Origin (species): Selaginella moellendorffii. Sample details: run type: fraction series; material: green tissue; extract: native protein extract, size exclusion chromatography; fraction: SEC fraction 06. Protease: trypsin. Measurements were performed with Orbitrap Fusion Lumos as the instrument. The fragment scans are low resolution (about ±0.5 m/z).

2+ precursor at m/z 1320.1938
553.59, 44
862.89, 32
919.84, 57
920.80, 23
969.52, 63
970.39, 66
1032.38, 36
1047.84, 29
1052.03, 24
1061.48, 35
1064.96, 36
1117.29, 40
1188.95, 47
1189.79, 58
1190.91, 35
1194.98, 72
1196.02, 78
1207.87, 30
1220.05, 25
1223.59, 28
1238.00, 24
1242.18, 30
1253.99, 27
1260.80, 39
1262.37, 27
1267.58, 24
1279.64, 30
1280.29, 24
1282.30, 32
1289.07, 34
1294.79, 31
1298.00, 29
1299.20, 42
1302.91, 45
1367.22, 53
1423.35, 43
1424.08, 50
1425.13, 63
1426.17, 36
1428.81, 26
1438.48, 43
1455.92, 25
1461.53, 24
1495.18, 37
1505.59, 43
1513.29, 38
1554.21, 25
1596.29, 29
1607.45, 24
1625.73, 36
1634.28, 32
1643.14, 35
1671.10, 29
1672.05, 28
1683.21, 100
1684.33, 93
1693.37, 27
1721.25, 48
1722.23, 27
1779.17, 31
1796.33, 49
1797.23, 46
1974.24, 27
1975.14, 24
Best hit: MGDSQPEVLSTATQFQGPVLPIVPK (0.99)
PTMs: none; Monoisotopic mass: 2638.3676 Da; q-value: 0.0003; Observed mass: 2638.373 Da; Order taken from the database: M1-Q5, P6-V8, T13-Q14, P18-V19, P21-K25
Fragment assignments:
553.59, 44 "y5"
862.89, 32 "y8"
919.84, 57 "y9"
920.80, 23 "y9 isotope"
969.52, 63 "n/a"
970.39, 66 "n/a"
1032.38, 36 "n/a"
1047.84, 29 "y10"
1052.03, 24 "n/a"
1061.48, 35 "y20 2+"
1064.96, 36 "n/a"
1117.29, 40 "n/a"
1188.95, 47 "n/a"
1189.79, 58 "n/a"
1190.91, 35 "n/a"
1194.98, 72 "y11"
1196.02, 78 "n/a"
1207.87, 30 "n/a"
1220.05, 25 "n/a"
1223.59, 28 "n/a"
1238.00, 24 "n/a"
1242.18, 30 "n/a"
1253.99, 27 "n/a"
1260.80, 39 "n/a"
1262.37, 27 "n/a"
1267.58, 24 "n/a"
1279.64, 30 "n/a"
1280.29, 24 "n/a"
1282.30, 32 "n/a"
1289.07, 34 "n/a"
1294.79, 31 "n/a"
1298.00, 29 "n/a"
1299.20, 42 "n/a"
1302.91, 45 "n/a"
1367.22, 53 "n/a"
1423.35, 43 "n/a"
1424.08, 50 "y13"
1425.13, 63 "n/a"
1426.17, 36 "n/a"
1428.81, 26 "b14-NH3"
1438.48, 43 "n/a"
1455.92, 25 "n/a"
1461.53, 24 "n/a"
1495.18, 37 "y14"
1505.59, 43 "n/a"
1513.29, 38 "n/a"
1554.21, 25 "n/a"
1596.29, 29 "y15"
1607.45, 24 "n/a"
1625.73, 36 "n/a"
1634.28, 32 "n/a"
1643.14, 35 "n/a"
1671.10, 29 "n/a"
1672.05, 28 "n/a"
1683.21, 100 "y16"
1684.33, 93 "y16 isotope"
1693.37, 27 "n/a"
1721.25, 48 "n/a"
1722.23, 27 "n/a"
1779.17, 31 "n/a"
1796.33, 49 "y17"
1797.23, 46 "y17 isotope"
1974.24, 27 "b19"
1975.14, 24 "b19 isotope"